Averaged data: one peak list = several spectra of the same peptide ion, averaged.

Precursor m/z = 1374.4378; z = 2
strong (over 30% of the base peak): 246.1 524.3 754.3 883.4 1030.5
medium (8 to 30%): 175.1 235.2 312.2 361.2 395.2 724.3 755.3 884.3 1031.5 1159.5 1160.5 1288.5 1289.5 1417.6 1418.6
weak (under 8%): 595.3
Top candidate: EDVDLT(ph)S(ph)S(ph)DEEEEFEDDYDAR
Confidence: very high, 99%
PTMs: phosphorylation on T6, phosphorylation on S7 and phosphorylation on S8
Elemental formula: C102H149N24O59P3
Explained intensity: 88%
Bond coverage: 10 of 20
Order not shown by the fragments: E1-E10
Ion assignments: 175.1 y1 | 246.1 y2 | 361.2 y3 | 524.3 y4 | 754.3 y6 | 755.3 y6 iso1 | 883.4 y7 | 884.3 y7 iso1 | 1030.5 y8 | 1031.5 y8 iso1 | 1159.5 y9 | 1160.5 y9 iso1 | 1288.5 y10 | 1289.5 y10 iso1 | 1417.6 y11

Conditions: Taxonomy: Zea mays. Fragmentation used: HCD. The fragment scans are low resolution (about ±0.5 m/z).